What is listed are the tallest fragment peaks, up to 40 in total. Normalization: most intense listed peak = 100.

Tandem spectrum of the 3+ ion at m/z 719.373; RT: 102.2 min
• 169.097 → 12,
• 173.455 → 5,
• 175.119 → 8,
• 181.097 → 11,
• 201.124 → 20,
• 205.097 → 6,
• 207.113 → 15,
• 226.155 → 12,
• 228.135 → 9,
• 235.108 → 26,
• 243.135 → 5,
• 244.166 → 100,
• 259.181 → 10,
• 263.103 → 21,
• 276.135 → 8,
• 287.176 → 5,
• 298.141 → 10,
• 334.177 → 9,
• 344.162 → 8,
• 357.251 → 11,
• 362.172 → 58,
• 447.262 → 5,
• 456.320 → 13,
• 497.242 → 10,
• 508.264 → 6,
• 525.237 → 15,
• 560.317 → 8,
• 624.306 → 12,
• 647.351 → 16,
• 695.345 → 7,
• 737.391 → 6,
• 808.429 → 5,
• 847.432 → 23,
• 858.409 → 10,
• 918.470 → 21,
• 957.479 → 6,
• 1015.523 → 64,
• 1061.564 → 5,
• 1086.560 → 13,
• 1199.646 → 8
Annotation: 175.119 = y1 | 560.317 = y5 | 647.351 = y6 | 847.432 = y8 | 918.470 = y9 | 1015.523 = y10 | 508.264 = y10 2+ | 1086.560 = y11 | 1199.646 = y12 | 235.108 = b2 | 334.177 = b3 | 695.345 = b6 | 858.409 = b7 | 957.479 = b8 | 207.113 = a2 | 298.141 = int PAE | 344.162 = int PTY-H2O | 362.172 = int PTY | 447.262 = int YVLA | 525.237 = int PTYY | 624.306 = int PTYYV | 737.391 = int PTYYVL
Best match: YAVPTYYVLAPAEASSNLAR 99%
Bond coverage: 12 of 19; Protein: Glutamyl-tRNA(Gln) amidotransferase subunit A (gatA, Q8R679); Taxon: Fusobacterium nucleatum; Stretches of unproven order: Y1-A2, P4-Y6, E13-A14, S16-A19

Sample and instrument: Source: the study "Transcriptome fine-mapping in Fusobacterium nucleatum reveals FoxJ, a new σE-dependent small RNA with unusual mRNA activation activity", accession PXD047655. Sample source (organism): Fusobacterium nucleatum subsp. nucleatum ATCC 23726. Sample conditions: strain: ATCC 23726; material: cells; genome: NZ_CP028109.1. Proteins were cut into peptides with trypsin. Instrument: Orbitrap Fusion, HCD.